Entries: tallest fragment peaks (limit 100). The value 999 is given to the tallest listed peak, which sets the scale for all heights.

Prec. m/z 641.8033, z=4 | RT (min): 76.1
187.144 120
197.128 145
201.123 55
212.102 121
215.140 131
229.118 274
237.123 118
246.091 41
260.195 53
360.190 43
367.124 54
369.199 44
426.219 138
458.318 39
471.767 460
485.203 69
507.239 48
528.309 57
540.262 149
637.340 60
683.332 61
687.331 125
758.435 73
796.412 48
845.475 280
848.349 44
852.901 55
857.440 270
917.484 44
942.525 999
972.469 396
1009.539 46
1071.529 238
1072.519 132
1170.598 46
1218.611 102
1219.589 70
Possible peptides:
1. LTYPNGDVYEGHFVN(deam)GIFNGHGR (fairly confident, 90%)
Modifications: deamidation on N15 | Molecular formula: C116H162N32O35 | Backbone bonds with an ion: 10 of 22 | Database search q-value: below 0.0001 | Taxon: Streptococcus mutans | Residues the ladder does not order: L1-T2, Y3-V8, Y9-H12, G16-I17, H21-R23
Fragment assignments:
369.199	y3
426.219	y4
540.262	y5
687.331	y6
857.440	y8
972.469	y9
1071.529	y10
1218.611	y11
852.901	y15^2+
215.140	b2
197.128	b2-18
360.190	b3-18
187.144	a2

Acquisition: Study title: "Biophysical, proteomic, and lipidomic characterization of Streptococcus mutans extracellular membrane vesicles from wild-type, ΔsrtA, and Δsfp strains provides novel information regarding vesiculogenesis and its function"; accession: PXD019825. The sample derives from Streptococcus mutans serotype C. Sample details: material: cytoplasmic membrane; medium: Terleckyj defined medium; genotype: srtA deletion. Protease used: trypsin. These spectra were measured on Q Exactive HF.